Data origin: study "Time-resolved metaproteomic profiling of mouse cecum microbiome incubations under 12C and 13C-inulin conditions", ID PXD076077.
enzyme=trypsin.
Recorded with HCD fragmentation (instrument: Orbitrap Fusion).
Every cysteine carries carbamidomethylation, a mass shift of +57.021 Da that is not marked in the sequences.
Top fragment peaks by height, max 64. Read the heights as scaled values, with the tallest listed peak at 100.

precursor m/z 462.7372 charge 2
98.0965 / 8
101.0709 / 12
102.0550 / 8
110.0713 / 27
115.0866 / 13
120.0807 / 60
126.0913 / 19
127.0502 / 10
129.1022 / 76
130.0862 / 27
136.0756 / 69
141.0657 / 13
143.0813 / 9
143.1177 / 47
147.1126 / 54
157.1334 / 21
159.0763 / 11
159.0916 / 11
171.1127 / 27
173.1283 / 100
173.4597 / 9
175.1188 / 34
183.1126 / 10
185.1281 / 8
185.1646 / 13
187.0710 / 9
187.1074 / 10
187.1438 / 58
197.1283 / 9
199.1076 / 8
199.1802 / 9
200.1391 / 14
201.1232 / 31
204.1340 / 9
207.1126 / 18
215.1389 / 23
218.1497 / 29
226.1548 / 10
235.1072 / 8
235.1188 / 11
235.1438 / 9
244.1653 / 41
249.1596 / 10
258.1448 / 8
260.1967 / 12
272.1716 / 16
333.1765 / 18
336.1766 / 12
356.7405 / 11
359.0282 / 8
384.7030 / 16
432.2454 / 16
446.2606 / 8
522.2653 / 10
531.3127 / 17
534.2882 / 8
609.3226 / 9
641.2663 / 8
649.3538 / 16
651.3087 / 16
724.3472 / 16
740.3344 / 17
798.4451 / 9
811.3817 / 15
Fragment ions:
mz,ion
129.1022,y1-H2O
130.0862,y1-NH3
136.0756,Y immonium
147.1126,y1
173.1283,a2
183.1126,b2-H2O
201.1232,b2
260.1967,y2
446.2606,y4
724.3472,y6
811.3817,y7
Likeliest peptide: LSYDDAIK
Certainty: strong, 95%
Close rivals: nothing close
Chemical formula: C41H65N9O15
Theoretical neutral mass: 923.4600 Da
Cleavages seen: 5 of 7
Observed mass: 923.460 Da
Order not fixed by the main ion series: Y3-D4, D5-A6